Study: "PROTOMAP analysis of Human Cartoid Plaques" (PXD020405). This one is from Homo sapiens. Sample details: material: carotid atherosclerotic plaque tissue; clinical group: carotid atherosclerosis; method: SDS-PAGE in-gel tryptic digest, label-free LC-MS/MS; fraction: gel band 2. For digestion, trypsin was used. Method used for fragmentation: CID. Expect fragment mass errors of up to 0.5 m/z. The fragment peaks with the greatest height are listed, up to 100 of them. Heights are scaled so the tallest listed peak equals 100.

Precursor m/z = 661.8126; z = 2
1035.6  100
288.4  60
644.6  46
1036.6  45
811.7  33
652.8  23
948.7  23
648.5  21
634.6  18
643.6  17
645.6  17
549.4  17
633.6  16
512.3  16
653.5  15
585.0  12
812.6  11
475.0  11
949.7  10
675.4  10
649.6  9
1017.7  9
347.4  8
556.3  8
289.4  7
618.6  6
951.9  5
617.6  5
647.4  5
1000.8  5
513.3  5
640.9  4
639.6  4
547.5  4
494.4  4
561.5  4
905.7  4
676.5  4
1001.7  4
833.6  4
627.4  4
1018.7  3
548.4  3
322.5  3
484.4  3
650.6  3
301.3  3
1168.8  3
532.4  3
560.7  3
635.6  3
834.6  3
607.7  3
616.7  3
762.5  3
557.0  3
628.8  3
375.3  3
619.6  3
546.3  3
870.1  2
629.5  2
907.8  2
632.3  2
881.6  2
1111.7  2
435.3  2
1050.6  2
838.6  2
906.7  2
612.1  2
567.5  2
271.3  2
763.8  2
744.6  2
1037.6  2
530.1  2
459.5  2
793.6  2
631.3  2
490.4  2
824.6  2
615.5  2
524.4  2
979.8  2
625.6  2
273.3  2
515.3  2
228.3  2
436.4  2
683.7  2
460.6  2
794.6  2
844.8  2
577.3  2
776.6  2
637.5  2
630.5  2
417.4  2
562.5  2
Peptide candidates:
1. GPGYHYSASDLR | 0.99
Modifications: none
Formula: C58H83N17O19
Calculated mass: 1321.6051 Da
Backbone bonds with an ion: 9 of 11
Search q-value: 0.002
Protein: Latent-transforming growth factor beta-binding protein 4 (LTBP4, Q8N2S1)
Specificity: one end was not made by the enzyme
Residues whose order the peaks leave open: S9-D10, L11-R12
Labelled peaks: 288.4 y2, 490.4 y4, 561.5 y5, 648.5 y6, 811.7 y7, 948.7 y8, 475.0 y8(2+), 1111.7 y9, 1168.8 y10, 585.0 y10(2+), 633.6 y11(2+), 375.3 b4, 512.3 b5, 675.4 b6, 762.5 b7, 833.6 b8, 1035.6 b10, 271.3 y2-NH3, 494.4 b5-H2O, 347.4 a4, 484.4 a5, 647.4 a6, 652.8 p-H2O(2+), 513.3 b5 iso1, 562.5 y5 iso1, 649.6 y6 iso1, 676.5 b6 iso1, 812.6 y7 iso1, 949.7 y8 iso1, 1036.6 b10 iso1